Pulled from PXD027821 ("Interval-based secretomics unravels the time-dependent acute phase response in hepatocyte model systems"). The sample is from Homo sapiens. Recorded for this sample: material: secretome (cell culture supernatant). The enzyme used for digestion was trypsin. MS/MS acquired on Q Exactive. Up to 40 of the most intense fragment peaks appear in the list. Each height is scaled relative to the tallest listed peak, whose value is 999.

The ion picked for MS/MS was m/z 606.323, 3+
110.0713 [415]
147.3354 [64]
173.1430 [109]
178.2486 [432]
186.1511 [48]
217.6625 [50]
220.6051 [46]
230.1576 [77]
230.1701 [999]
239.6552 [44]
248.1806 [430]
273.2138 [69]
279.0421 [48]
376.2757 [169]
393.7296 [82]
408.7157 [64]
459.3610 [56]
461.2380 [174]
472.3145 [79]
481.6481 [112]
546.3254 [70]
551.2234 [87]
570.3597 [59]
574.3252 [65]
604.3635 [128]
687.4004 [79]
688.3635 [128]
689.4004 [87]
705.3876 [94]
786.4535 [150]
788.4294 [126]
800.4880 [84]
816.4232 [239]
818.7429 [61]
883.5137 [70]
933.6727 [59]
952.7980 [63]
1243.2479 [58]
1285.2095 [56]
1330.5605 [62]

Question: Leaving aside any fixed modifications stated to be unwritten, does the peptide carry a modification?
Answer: Yes (a TMT 6/10/11-plex tag on the N-terminus, carbamidomethylation on C2, oxidation on M8 and a TMT 6/10/11-plex tag on K11).

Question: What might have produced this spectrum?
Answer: [TMT6plex]-AC[Carbamidomethyl]INQHLM[Oxidation]NNK[TMT6plex], almost certain, 99%

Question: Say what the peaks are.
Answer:
110.0713 imm. H
230.1701 intact tag
273.2138 a1
376.2757 y1
461.2380 b2
546.3254 a3
574.3252 b3
604.3635 y3
687.4004 y4-CH4SO
688.3635 b4
788.4294 a5
800.4880 y5-CH4SO
816.4232 b5

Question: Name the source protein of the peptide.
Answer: E3 ubiquitin-protein ligase RNF123 (RNF123, Q5XPI4), residues 1276 to 1286.